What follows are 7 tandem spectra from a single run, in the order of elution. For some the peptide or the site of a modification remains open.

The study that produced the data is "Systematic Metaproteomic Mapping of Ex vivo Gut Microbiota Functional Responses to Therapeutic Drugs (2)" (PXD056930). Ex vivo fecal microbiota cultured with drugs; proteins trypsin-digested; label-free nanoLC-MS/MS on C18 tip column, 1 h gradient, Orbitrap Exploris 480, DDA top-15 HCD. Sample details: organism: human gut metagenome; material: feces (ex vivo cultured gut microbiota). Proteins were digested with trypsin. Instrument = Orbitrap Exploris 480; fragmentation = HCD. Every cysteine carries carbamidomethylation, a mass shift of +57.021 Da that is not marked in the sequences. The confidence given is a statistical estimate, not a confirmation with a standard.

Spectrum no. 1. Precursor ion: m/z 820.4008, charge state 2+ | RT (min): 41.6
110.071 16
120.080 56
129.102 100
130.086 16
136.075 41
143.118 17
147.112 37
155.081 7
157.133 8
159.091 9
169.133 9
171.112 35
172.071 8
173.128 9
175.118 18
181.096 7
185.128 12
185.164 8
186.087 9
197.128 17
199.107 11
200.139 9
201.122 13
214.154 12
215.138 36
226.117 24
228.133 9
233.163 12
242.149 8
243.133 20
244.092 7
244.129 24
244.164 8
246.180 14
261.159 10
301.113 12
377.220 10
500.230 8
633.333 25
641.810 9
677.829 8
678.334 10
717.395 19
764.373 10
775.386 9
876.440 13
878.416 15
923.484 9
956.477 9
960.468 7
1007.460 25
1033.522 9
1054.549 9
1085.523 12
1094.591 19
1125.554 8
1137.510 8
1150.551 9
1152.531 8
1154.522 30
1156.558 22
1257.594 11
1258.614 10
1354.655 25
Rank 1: LEDKFENMGAQMVK [90%]
Molecular formula: C70H114N18O23S2 | Calculated mass: 1638.7746 Da | Measured neutral mass: 1638.787 Da | Residues the ladder does not order: L1-E2, F5-E6, M8-Q11
Explained peaks: y1-H2O+ 129.102 | F immonium 120.080 | y1+ 147.112 | a2+ 215.138 | y10+ 1154.522 | b2+ 243.133 | y1-NH3+ 130.086 | y8+ 878.416 | y2+ 246.180 | y7+ 764.373 | y3+ 377.220 | y11++ 641.810 | y10-NH3+ 1137.510

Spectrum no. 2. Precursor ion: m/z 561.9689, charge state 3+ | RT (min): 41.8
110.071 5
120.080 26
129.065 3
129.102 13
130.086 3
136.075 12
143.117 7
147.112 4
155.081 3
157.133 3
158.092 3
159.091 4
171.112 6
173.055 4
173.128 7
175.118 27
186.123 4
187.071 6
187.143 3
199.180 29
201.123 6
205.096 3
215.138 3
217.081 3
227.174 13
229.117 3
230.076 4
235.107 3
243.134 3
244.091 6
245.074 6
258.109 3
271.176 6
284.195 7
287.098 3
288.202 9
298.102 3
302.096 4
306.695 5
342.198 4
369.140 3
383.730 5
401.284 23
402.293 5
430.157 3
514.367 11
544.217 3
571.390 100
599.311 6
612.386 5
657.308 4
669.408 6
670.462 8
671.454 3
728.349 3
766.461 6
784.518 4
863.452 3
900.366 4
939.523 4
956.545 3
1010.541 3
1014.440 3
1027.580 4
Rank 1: LLDQ(deam)GEAGDNVGLLLR [95%]
Molecular formula: C72H122N20O26 | Calculated mass: 1682.8839 Da | Measured neutral mass: 1682.885 Da | Residues the ladder does not order: Q4-E6, G8-N10
Explained peaks: y5+ 571.390 | a2+ 199.180 | y1+ 175.118 | y3+ 401.284 | b2+ 227.174 | y4+ 514.367 | y2+ 288.202 | y6+ 670.462 | int GL-CO 143.117 | int GLL 284.195 | y2-NH3+ 271.176 | int AGD 244.091 | int Q(deam)G 187.071 | int GL 171.112 | int DQ(deam) 245.074 | int LD-CO 201.123 | b3+ 342.198 | y10+ 1027.580 | y9-NH3+ 939.523 | int DQ(deam)G 302.096 | int DN 230.076 | int GD 173.055 | b6+ 657.308 | int GEA 258.109 | y9+ 956.545 | y1-NH3+ 158.092 | int LD 229.117 | b10+ 1014.440 | int AG 129.065 | int GDN 287.098 | int DQ(deam)-CO 217.081 | b7+ 728.349

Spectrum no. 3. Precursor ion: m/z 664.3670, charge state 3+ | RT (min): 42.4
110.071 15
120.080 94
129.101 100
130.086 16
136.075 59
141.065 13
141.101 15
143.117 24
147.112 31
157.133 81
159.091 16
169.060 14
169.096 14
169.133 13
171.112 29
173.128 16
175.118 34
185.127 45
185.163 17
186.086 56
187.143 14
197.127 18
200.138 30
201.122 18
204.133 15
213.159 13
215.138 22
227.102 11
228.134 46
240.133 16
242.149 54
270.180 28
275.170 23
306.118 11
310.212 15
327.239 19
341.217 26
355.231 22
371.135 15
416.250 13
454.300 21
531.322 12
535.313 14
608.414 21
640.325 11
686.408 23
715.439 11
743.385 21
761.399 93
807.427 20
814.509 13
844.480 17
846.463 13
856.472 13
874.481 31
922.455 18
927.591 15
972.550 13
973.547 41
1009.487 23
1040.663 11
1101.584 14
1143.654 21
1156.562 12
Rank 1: VKAPVIVQFSN(deam)GGASFIAGK [90%]
Molecular formula: C92H147N23O26 | Calculated mass: 1990.0888 Da | Measured neutral mass: 1990.079 Da | Residues the ladder does not order: V1-I6, V7-Q8, G12-S15, F16-I17
Explained peaks: y1-H2O+ 129.101 | F immonium 120.080 | y1+ 147.112 | y3+ 275.170 | y11+ 1009.487 | b6+ 608.414 | y9+ 807.427 | y10+ 922.455 | y1-NH3+ 130.086 | y2+ 204.133 | b3-H2O++ 141.101 | y5+ 535.313 | y12+ 1156.562

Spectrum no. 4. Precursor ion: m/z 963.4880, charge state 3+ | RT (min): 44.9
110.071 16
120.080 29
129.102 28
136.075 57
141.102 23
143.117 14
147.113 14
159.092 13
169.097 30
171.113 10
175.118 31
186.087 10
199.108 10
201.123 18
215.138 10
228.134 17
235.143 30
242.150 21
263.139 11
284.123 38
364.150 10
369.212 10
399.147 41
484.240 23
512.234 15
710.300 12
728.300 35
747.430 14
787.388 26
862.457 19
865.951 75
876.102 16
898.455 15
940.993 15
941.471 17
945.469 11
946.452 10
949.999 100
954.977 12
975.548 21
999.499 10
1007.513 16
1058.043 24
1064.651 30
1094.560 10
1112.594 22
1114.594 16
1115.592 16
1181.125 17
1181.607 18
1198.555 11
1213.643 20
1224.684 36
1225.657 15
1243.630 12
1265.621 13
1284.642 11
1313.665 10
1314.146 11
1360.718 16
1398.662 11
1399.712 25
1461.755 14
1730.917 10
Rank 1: YVPADDLTDPAPATTFTHLDATTVLSR [99%]
Molecular formula: C128H198N32O44 | Calculated mass: 2887.4240 Da | Measured neutral mass: 2887.442 Da | Residues the ladder does not order: Y1-V2, P3-D6, P10-A11, P12-T14, A21-L25
Explained peaks: y18++ 949.999 | y16++ 865.951 | Y immonium 136.075 | int PADD 399.147 | int PAD 284.123 | y1+ 175.118 | int PA 169.097 | a2+ 235.143 | F immonium 120.080 | y20++ 1058.043 | int PA-CO 141.102 | y10+ 1112.594 | y9+ 975.548 | y11+ 1213.643 | y8+ 862.457 | int TV 201.123 | y18-NH3++ 941.471 | H immonium 110.071 | y19++ 1007.513 | y12+ 1360.718 | y21++ 1114.594 | y25+++ 876.102 | int PADDL 512.234 | y18-H2O++ 940.993 | y13+ 1461.755 | y7+ 747.430 | b25++ 1314.146 | b2+ 263.139 | y16+ 1730.917 | int LT 215.138 | y25++ 1313.665

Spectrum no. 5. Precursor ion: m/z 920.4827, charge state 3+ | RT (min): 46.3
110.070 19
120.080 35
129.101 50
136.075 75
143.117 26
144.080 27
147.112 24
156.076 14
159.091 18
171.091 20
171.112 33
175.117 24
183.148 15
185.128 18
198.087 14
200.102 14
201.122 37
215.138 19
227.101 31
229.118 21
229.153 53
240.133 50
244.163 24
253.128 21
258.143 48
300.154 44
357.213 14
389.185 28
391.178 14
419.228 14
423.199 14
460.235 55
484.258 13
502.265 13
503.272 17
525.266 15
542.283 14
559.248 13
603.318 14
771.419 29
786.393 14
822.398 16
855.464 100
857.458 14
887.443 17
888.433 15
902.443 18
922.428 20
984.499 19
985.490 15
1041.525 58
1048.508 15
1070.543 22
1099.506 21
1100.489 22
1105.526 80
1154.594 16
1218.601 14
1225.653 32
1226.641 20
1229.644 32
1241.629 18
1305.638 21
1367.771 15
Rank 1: GSIVNAGESVGVIAAQSIGEPGTQLTM(ox)R selected as M+1 [85%] or none of these [15%]
Molecular formula: C115H196N34O42S | Calculated mass: 2757.3967 Da | Measured neutral mass: 2758.426 Da (M+1 peak) | Residues the ladder does not order: G1-I3, N5-A6, G7-V12, I13-Q16, G22-L25, T26-M27
Explained peaks: y8-CH4SO+ 855.464 | y10+ 1105.526 | y10-CH4SO+ 1041.525 | y8++ 460.235 | b3-H2O+ 240.133 | b3+ 258.143 | int IGE 300.154 | y1+ 175.117 | b12+ 1070.543 | y12+ 1305.638 | y9-CH4SO+ 984.499 | y8-NH3+ 902.443 | y7+ 822.398 | y9+ 1048.508 | b6-NH3+ 525.266 | b6+ 542.283 | y11+ 1218.601 | y3+ 423.199 | b4+ 357.213

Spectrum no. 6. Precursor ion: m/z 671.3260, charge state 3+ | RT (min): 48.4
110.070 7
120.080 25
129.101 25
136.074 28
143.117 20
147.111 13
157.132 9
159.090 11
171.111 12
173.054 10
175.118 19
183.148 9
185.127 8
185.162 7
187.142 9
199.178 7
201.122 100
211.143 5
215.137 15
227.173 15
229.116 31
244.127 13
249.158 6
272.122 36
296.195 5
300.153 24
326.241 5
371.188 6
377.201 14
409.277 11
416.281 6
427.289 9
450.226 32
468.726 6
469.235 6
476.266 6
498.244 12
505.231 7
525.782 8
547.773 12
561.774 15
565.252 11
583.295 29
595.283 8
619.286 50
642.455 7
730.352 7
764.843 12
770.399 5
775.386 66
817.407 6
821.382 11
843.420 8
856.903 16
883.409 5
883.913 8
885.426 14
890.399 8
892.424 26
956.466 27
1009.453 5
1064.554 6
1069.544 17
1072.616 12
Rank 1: DIAALGIYPAVDPLDSTSR with a calcium ion in place of two protons (+37.947 Da) (unlocalised) [40%] or none of these [60%]
Measured neutral mass: 2010.956 Da
Explained peaks: a2+ 201.122 | y7+ 775.386 | y4+ 450.226 | b2+ 229.116 | Y immonium 136.074 | y17++ 892.424 | b3+ 300.153 | int LG-CO 143.117 | y1+ 175.118 | y16++ 856.903 | y14++ 764.843 | int LG 171.111 | y15++ 821.382 | y5+ 565.252 | int IA-CO 157.132 | int PL-CO 183.148 | int IA 185.127 | y17-NH3++ 883.913 | y17+++ 595.283 | b4+ 371.188 | int PL 211.143 | y17-H2O++ 883.409

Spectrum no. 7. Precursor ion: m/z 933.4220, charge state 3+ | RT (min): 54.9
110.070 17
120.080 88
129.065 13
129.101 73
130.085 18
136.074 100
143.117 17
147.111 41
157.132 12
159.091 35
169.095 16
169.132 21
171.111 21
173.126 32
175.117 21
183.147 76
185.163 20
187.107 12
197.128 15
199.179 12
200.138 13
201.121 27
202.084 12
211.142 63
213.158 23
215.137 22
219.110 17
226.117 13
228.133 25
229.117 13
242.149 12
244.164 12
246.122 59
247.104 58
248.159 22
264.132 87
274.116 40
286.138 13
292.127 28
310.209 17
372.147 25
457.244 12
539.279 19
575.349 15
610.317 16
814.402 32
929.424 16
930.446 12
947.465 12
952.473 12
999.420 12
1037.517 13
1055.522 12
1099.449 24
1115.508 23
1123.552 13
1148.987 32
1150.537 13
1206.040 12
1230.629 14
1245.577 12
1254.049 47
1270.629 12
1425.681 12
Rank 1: QYPIVSIEDGLDESDWDGFAYQTK, carrying a sodium ion in place of a proton (+21.982 Da) at an undetermined site [40%] or none of these [60%]
Measured neutral mass: 2797.244 Da
Explained peaks: Y immonium 136.074 | F immonium 120.080 | a2+ 264.132 | int PI-CO 183.147 | y1-H2O+ 129.101 | int PI 211.142 | y22++ 1254.049 | y1+ 147.111 | b2-H2O+ 274.116 | W immonium 159.091 | int SI-CO 173.126 | y20++ 1148.987 | y7+ 814.402 | b2+ 292.127 | int SI 201.121 | b3-NH3+ 372.147 | y19++ 1099.449 | y9+ 1115.508 | int IV 213.158 | y2+ 248.159 | int GL 171.111 | int IV-CO 185.163 | y4+ 539.279 | y1-NH3+ 130.085 | int PIV 310.209 | int FA 219.110 | int GL-CO 143.117 | y5+ 610.317 | y8+ 929.424 | int VS-H2O 169.095 | int DGL 286.138 | int VS 187.107